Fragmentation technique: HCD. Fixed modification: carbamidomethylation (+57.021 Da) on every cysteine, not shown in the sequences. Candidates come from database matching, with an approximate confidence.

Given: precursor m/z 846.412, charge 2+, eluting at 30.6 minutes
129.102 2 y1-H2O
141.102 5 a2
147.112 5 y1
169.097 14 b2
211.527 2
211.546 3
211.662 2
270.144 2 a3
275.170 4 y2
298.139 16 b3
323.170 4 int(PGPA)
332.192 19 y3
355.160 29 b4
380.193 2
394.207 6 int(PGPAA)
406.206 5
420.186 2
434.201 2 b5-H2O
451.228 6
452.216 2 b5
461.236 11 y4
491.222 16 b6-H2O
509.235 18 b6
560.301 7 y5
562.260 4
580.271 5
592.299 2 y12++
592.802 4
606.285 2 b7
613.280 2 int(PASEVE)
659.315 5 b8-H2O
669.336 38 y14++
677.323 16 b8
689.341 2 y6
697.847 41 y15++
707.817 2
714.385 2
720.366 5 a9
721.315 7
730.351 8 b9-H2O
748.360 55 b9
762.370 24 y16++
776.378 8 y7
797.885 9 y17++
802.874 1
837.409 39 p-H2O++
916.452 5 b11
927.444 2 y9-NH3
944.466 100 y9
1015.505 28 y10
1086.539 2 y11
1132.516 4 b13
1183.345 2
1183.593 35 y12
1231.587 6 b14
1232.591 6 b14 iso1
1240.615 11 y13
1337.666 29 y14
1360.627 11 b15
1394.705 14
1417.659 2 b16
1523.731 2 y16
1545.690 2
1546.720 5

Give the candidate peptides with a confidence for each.
- PAEGPGPAAPASEVEGQK, 99%

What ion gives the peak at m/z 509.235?
At m/z 509.235 the ion is b6, which denotes the first 6 residues (PAEGPG), charge 1+.

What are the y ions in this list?
y1, y2, y3, y4, y5, y6, y7, y9, y10, y11, y12, y13, y14, y15, y16 and y17.

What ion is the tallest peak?
The m/z 944.466 peak is y9, meaning the last 9 residues (PASEVEGQK), charge 1+.